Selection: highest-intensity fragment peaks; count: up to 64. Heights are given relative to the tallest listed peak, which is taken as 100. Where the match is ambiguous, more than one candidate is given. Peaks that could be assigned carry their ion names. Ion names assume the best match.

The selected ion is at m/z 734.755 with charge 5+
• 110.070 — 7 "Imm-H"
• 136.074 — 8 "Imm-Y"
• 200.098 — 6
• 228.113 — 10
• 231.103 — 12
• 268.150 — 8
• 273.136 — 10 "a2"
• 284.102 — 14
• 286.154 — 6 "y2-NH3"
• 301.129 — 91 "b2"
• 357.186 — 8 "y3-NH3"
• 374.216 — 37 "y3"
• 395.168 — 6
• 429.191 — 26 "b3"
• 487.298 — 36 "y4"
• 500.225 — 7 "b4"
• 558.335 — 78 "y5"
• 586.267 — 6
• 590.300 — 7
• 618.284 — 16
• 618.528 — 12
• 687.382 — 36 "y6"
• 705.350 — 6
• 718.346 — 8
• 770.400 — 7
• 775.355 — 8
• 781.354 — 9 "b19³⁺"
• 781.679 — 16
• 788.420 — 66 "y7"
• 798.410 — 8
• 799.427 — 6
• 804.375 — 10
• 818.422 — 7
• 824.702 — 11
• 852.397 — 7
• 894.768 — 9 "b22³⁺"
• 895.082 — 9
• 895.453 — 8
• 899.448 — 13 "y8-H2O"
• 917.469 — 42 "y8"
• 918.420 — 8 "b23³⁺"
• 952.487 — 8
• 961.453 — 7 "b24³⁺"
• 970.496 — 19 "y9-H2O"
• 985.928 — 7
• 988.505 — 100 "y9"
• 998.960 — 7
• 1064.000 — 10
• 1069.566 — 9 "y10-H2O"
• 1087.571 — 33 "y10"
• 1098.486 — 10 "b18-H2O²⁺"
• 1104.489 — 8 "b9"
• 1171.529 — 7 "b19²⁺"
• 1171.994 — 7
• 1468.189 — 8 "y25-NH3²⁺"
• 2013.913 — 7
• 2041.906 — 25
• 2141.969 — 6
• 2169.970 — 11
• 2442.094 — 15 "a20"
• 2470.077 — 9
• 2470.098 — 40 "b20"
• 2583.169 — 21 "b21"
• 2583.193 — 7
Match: YHQAFADRDQSEQQRHESQQLVAETEALAQR
Confidence: probable
Molecular formula: C153H237N51O55

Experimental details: Sample origin: Sus scrofa domesticus. The study compares the proteome of fresh and frozen-thawed boar spermatozoa taken from the cauda epididymis and from the ejaculate of the same boars, which differ in how well they survive freezing. Four sperm sources (fresh and frozen-thawed, epididymal and ejaculated) were quantified by SWATH with three technical replicates each. Sample details: material: spermatozoa. For digestion, trypsin was used. Acquisition instrument: TripleTOF 5600.